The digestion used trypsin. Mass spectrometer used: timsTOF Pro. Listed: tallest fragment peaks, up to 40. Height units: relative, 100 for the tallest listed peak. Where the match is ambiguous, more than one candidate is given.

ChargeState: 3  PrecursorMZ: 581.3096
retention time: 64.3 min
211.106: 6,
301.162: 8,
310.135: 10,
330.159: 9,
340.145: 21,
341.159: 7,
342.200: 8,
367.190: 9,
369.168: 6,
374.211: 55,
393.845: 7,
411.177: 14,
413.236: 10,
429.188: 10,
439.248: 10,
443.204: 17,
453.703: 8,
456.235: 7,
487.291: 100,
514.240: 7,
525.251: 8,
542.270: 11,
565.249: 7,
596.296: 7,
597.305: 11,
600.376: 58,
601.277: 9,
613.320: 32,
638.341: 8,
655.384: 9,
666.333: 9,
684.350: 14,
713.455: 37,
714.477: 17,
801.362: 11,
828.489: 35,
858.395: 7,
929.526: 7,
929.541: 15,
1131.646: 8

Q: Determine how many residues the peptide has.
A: It has 16 residues.

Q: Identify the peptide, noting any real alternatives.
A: EVEALAAETDLLLAQR
Confidence: high, 99%

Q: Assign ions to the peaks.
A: {"487.291": "y(4)", "600.376": "y(5)", "374.211": "y(3)", "713.455": "y(6)", "828.489": "y(7)", "613.320": "b(6)", "340.145": "b(3)-H2O", "929.541": "y(8)", "684.350": "b(7)", "411.177": "b(4)-H2O", "542.270": "b(5)", "413.236": "internal VEAL", "429.188": "b(4)", "330.159": "a(3)", "666.333": "b(7)-H2O", "342.200": "internal DLL", "211.106": "b(2)-H2O"}

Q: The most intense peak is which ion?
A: Identity of m/z 487.291: y(4) - the last 4 residues (LAQR), charge 1+.